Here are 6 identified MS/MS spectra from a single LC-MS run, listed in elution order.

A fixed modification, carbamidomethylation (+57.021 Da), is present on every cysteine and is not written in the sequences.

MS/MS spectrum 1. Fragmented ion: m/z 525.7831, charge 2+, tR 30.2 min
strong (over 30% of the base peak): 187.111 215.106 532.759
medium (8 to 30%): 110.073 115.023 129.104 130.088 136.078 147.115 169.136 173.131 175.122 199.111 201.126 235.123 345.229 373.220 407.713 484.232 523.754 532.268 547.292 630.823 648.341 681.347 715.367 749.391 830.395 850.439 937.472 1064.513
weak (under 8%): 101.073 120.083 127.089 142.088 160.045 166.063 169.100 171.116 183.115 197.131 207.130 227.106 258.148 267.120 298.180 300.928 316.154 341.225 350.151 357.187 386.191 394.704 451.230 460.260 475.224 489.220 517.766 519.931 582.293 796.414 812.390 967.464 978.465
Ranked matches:
#1 ISTTTSN[+0.9840]GLR [firm, 99%]
Chemical formula: C42H75N13O18
Monoisotopic mass: 1049.5353 Da
Fragment matches:
ion	m/z
y(9)	937.472
y(3)	345.229
y(8)	850.439
y(6)	648.341
b(2)	201.126
a(2)	173.131
y(5)	547.292
y(7)	749.391
y(1)	175.122
y(4)	460.260
b(2)-H2O	183.115

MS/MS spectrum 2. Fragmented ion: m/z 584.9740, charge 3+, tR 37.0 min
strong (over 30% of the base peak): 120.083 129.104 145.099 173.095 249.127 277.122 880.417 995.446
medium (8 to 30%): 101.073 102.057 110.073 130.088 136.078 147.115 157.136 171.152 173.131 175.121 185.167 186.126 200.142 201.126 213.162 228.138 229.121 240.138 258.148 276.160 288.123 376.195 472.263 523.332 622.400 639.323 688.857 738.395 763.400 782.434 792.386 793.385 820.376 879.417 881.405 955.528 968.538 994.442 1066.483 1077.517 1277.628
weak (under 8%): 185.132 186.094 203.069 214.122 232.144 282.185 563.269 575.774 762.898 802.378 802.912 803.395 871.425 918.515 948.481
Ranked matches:
#1 FEVVTVEKQETADEK via the M+1 peak [firm, 99%]
Chemical formula: C76H122N18O29
Monoisotopic mass: 1750.8625 Da
Fragment matches:
ion	m/z
Imm-F	120.083
b(2)	277.122
a(2)	249.127
y(1)-H2O	129.104
y(1)	147.115
y(11)^2+	639.323
y(13)^2+	738.395
y(12)^2+	688.857
y(2)	276.160
y(2)-H2O	258.148
int TAD	288.123
y(9)	1077.517
y(1)-NH3	130.088
Imm-Q	101.073
b(3)	376.195
y(7)	820.376
Imm-E	102.057
y(11)	1277.628
b(14)^2+	803.395
y(7)-H2O	802.378
y(8)	948.481
y(14)^2+	802.912
y(5)	563.269

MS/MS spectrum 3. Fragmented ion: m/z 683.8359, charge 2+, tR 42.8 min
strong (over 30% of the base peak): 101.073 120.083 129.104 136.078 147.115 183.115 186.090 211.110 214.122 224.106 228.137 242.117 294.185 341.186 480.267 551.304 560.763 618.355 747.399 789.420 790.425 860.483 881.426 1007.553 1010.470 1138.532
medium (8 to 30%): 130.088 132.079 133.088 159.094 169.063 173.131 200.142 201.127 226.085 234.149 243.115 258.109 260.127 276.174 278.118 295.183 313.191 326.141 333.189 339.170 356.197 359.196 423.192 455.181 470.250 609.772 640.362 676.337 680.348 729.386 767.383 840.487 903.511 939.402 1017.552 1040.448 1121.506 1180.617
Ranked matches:
#1 LNQENSEAWFK via the M+1 peak [firm, 99%]
Chemical formula: C61H88N16O20
Monoisotopic mass: 1364.6361 Da
Fragment matches:
ion	m/z
y(2)	294.185
b(2)	228.137
y(1)	147.115
y(7)	881.426
y(8)	1010.470
y(3)	480.267
y(4)	551.304
y(9)-H2O^2+	560.763
Imm-Q	101.073
y(1)-H2O	129.104
b(2)-NH3	211.110
y(9)	1138.532
Imm-F	120.083
y(6)	767.383
a(2)	200.142
y(9)-NH3	1121.506
y(1)-NH3	130.088
b(3)	356.197
y(5)	680.348
b(3)-NH3	339.170
y(2)-H2O	276.174
Imm-W	159.094

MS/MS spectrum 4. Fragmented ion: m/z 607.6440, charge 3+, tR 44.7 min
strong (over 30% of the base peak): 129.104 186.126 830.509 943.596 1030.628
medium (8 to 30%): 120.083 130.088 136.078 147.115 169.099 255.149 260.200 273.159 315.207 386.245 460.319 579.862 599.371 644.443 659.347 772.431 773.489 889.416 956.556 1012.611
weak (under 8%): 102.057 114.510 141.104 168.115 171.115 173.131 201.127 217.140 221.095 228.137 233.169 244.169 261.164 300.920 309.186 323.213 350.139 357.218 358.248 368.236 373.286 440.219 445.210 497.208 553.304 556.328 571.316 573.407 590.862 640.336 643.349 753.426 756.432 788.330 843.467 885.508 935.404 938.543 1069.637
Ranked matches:
#1 TEHEYQFLLNTEPAK via the M+1 peak [good, 90%]
Chemical formula: C82H122N20O27
Monoisotopic mass: 1818.8788 Da
Fragment matches:
ion	m/z
y(1)-H2O	129.104
y(1)	147.115
Imm-F	120.083
Imm-Y	136.078
y(3)	315.207
y(7)	772.431
y(6)	659.347
y(1)-NH3	130.088
b(7)	935.404
b(6)	788.330
Imm-E	102.057
y(2)-NH3	201.127
y(8)	885.508
b(4)	497.208

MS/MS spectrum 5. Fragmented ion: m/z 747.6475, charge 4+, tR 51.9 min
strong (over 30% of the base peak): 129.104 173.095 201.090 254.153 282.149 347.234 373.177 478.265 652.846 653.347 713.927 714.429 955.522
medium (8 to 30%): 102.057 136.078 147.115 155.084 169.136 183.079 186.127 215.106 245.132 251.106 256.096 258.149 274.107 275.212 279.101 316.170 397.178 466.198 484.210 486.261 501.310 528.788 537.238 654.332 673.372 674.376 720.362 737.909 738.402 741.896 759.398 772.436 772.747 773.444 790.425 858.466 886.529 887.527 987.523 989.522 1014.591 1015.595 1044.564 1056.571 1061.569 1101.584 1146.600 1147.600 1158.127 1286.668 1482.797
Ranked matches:
#1 EAVDSAVIDIAEKYPVTETPVEEPEKK via the M+1 peak [firm, 99%]
Chemical formula: C132H212N30O48
Monoisotopic mass: 2985.5070 Da
Fragment matches:
ion	m/z
y(8)	955.522
y(8)^2+	478.265
b(2)	201.090
y(1)-H2O	129.104
a(2)	173.095
int AVDS	373.177
b(3)-H2O	282.149
y(1)	147.115
y(4)	501.310
b(2)-H2O	183.079
y(19)^2+	1101.584
y(20)^2+	1158.127
int DSA	274.107
Imm-Y	136.078
int VD	215.106
b(4)-H2O	397.178
y(9)^2+	528.788
int DSA-H2O	256.096
y(17)^2+	987.523
y(11)	1286.668
y(6)	759.398
y(9)	1056.571
y(13)^2+	741.896
int EK	258.149
y(13)	1482.797
y(2)	275.212
y(7)	858.466
b(5)-H2O	484.210
a(1)	102.057

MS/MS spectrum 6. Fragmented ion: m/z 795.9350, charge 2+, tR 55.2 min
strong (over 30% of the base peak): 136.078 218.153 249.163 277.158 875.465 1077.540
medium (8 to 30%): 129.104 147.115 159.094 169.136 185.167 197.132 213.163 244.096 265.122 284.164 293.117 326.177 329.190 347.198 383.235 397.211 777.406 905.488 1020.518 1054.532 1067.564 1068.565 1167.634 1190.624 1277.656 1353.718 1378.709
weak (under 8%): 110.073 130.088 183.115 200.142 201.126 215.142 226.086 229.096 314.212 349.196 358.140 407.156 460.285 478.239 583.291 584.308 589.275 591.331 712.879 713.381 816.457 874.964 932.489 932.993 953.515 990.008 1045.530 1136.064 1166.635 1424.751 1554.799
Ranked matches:
#1 VLTSLGN[+0.9840]SNILEMAK [good, 95%]
Chemical formula: C68H119N17O24S
Monoisotopic mass: 1589.8335 Da
Fragment matches:
ion	m/z
y(10)	1077.540
y(2)	218.153
a(2)	185.167
b(2)	213.163
y(1)	147.115
y(1)-H2O	129.104
b(4)-H2O	383.235
y(9)	1020.518
y(11)	1190.624
y(13)	1378.709
y(12)	1277.656
y(8)	905.488
y(1)-NH3	130.088
y(4)	478.239
y(5)	591.331
y(3)	349.196
b(3)	314.212
y(2)-NH3	201.126
y(2)-H2O	200.142

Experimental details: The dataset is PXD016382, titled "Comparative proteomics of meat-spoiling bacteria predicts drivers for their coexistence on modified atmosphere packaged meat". The sample: material: bacterial cells; medium: meat simulation medium; time: exponential growth phase. The peptides come from proteins digested with trypsin. Instrument and fragmentation method: Q Exactive HF-X, HCD.